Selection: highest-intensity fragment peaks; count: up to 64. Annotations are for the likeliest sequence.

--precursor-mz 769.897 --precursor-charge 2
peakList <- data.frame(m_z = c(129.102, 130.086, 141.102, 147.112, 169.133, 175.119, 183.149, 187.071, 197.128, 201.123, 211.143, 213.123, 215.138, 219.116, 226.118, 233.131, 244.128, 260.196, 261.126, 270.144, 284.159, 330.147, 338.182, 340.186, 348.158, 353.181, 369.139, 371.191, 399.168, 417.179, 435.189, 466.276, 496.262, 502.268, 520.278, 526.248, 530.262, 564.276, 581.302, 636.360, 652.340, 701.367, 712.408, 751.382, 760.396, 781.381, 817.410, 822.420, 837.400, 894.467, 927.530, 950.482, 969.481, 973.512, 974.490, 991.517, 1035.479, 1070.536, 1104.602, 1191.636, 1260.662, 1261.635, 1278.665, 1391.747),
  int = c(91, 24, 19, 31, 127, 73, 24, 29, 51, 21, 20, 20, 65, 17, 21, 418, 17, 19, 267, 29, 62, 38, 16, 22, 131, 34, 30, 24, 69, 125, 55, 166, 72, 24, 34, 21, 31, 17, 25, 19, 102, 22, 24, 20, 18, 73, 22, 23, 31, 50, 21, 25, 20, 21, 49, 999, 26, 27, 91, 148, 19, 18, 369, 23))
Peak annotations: 175.119 y1, 338.182 y2, 466.276 y3, 581.302 y4, 652.340 y5, 781.381 y6, 894.467 y7, 991.517 y8, 496.262 y8^2+, 1104.602 y9, 1191.636 y10, 1278.665 y11, 1391.747 y12, 261.126 b2, 348.158 b3, 435.189 b4, 564.276 y4-17, 973.512 y8-18, 974.490 y8-17, 1260.662 y11-18, 1261.635 y11-17, 197.128 b2-64, 284.159 b3-64, 330.147 b3-18, 371.191 b4-64, 417.179 b4-18, 530.262 b5-18, 233.131 a2, 183.149 LP-28 internal, 187.071 AD internal, 201.123 IS internal, 211.143 LP internal, 244.128 DK internal, 340.186 PIE internal, 526.248 PIEAD internal
Interpretation: M(ox)ISSLPIEADKYR (99%)
Modified residues: oxidation on M1
Share of listed intensity explained: 79%
Bonds covered: 12 of 12

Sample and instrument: In terms of species, the sample is from Homo sapiens. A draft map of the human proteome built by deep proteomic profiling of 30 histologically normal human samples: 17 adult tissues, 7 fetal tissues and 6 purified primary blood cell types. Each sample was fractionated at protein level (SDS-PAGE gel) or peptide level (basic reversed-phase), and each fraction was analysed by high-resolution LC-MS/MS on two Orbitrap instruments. Conditions of this sample: clinical group: histologically normal; time: fetal; material: heart; extract: basic reversed-phase peptide fractionation; method: basic reversed-phase fractionation, LTQ Orbitrap Elite; fraction: 13. Enzyme used for proteolysis: trypsin. Spectra were acquired by HCD fragmentation.